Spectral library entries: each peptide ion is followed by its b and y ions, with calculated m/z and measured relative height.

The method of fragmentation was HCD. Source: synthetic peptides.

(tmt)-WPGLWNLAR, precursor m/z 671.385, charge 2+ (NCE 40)
175.1190	66	y1
246.1561	8	y2
359.2401	7	y3
416.2495	100	b1
463.7640	5	y8 2+
473.2831	6	y4
570.3237	9	b3
659.3624	7	y5
683.4078	29	b4
772.4464	2	y6
829.4679	7	y7
869.4871	7	b5
926.5207	100	y8
983.5300	12	b6
1096.6141	3	b7
1167.6512	4	b8

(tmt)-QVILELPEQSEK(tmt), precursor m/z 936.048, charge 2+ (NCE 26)
358.2288	39	b1
376.2757	22	y1
457.2972	47	b2
473.7558	1	y6 2+
505.3183	6	y2
570.3813	50	b3
592.3503	12	y3
683.4653	36	b4
720.4089	12	y4
812.5079	64	b5
849.4515	3	y5
925.5920	80	b6
946.5043	100	y6
1022.6448	1	b7
1059.5884	33	y7
1151.6874	6	b8
1188.6310	23	y8
1279.7460	4	b9
1301.7150	27	y9
1366.7780	2	b10
1414.7991	20	y10
1495.8206	5	b11
1513.8674	13	y11

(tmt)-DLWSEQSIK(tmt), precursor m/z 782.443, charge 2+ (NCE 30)
345.1971	78	b1
376.2757	100	y1
458.2812	56	b2
489.3598	22	y2
576.3918	33	y3
644.3605	44	b3
704.4504	33	y4
731.3926	22	b4
833.4930	11	y5
860.4351	22	b5
920.5250	44	y6
988.4937	22	b6
1075.5258	22	b7
1106.6044	33	y7
1188.6099	22	b8
1219.6884	22	y8

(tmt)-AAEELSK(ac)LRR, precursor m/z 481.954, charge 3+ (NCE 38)
166.1137	2	y2 2+
175.1190	73	y1
222.6557	2	y3 2+
301.2073	17	b1
307.7085	4	y4 2+
331.2201	3	y2
351.2245	7	y5 2+
372.2444	38	b2
407.7665	46	y6 2+
444.3041	5	y3
472.2878	20	y7 2+
501.2870	79	b3
536.8091	2	y8 2+
572.3276	11	y9 2+
614.4097	3	y4
630.3297	100	b4
635.3718	19	b9 2+
701.4417	7	y5
743.4137	11	b5
814.5258	1	y6
830.4457	7	b6
1000.5513	2	b7
1113.6353	2	b8

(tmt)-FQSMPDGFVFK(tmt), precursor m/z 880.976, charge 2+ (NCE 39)
376.2757	78	y1
377.2386	73	b1
505.2972	75	b2
523.3442	80	y2
592.3292	100	b3
622.4125	32	y3
723.3697	59	b4
769.4810	7	y4
826.5024	62	y5
935.4494	31	b6
941.5294	6	y6
992.4709	8	b7
1038.5822	49	y7
1139.5393	12	b8
1169.6227	4	y8
1238.6077	6	b9
1256.6547	6	y9
1385.6761	3	b10